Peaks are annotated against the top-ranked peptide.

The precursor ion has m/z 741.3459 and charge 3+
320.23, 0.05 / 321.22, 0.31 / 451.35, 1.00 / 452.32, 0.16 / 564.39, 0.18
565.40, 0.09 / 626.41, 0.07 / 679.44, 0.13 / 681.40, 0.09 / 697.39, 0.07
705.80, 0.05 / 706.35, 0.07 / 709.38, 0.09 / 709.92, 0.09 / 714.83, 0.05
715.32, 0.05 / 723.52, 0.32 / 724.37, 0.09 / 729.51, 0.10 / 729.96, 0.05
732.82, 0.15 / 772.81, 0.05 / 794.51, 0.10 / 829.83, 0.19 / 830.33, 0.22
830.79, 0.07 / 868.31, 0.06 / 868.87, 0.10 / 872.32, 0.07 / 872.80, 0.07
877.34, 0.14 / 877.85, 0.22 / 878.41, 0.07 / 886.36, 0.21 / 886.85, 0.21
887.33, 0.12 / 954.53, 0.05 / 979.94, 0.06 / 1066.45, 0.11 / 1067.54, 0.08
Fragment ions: 451.35 y1 +K[+304.2071] | 564.39 y2 +I | 679.44 y3 +D | 794.51 y4 +D | 954.53 y5 +C[+57.0215] | 979.94 y14(2+) | 1066.45 b9 | 714.83 b12(2+) +TTC[+57.0215] | 829.83 b14(2+) +DD | 705.80 b12-H2O(2+) | 877.34 b15-H2O(2+) or y12-H2O(2+) | 886.36 b15(2+) or y12(2+) | 452.32 y1 isotope | 565.40 y2 isotope | 1067.54 b9 isotope
Top candidate: TYDATTHFETTC[+57.0215]DDIK[+304.2071]
ID confidence: 99%
Elemental formula: C89[13C]7H145N21[15N]2O35S
Cleavages seen: 7 of 15
Source protein: Rab GDP dissociation inhibitor beta (GDI2, P50395)
Measured neutral mass: 2221.016 Da
Residues the ladder does not order: T1-Y2, D3-E9

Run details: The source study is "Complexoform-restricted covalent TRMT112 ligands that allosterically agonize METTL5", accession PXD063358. The sample comes from Homo sapiens. Sample details: strain: Ramos; material: cells; extract: streptavidin enrichment of probe-labelled proteins (protein-directed ABPP); method: TMT multiplex, MS3, Orbitrap; multiplexed conditions: DMSO or competitors FWG-1A, FWG-1B, FWG-2A, FWG-2B (50 µM, 3 h) followed by alkyne probes FWG-3A, FWG-3B, FWG-4A, FWG-4B (10 µM, 1 h); fraction: 03. Protease: trypsin. Tandem mass spectra were obtained by CID. Fragment masses are of low resolution, good to about 0.5 m/z.